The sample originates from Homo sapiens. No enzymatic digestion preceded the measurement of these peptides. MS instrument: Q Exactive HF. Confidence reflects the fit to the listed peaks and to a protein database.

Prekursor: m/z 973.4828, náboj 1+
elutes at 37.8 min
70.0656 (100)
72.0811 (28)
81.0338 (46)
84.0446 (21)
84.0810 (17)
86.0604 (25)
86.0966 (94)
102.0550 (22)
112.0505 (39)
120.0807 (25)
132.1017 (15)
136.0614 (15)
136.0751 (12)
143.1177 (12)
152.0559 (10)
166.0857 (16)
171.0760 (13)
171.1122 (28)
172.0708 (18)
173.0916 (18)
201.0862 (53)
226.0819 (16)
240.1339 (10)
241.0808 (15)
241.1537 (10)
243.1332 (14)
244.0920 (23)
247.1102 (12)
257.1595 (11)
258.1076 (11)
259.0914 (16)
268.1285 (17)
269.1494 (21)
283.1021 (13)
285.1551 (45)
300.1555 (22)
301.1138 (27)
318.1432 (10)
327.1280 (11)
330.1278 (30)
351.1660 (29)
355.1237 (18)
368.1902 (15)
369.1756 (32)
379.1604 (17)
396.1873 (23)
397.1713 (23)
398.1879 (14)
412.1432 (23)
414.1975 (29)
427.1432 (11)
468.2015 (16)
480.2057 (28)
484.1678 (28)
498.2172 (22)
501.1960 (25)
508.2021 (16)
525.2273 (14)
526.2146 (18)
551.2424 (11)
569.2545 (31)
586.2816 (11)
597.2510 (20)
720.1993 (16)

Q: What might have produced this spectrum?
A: AEENGLEVL (firm, 99%)

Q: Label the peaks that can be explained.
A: 72.0811 immonium V, 84.0446 immonium E-18, 86.0966 immonium L/I, 102.0550 immonium E, 132.1017 y1, 173.0916 a2, 201.0862 b2, 283.1021 internal-ENG-18, 285.1551 internal-NGL, 300.1555 internal-GLE, 301.1138 internal-ENG, 330.1278 b3, 414.1975 internal-ENGL, 427.1432 b4-17, 484.1678 b5-17, 501.1960 b5, 597.2510 b6-17

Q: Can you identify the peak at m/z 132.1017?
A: m/z 132.1017 is assigned as y1, that is, the last residue (L), charge 1+.

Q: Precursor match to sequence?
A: Theory gives m/z 973.4837; the error is then -0.9 ppm.

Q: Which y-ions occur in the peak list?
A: y1.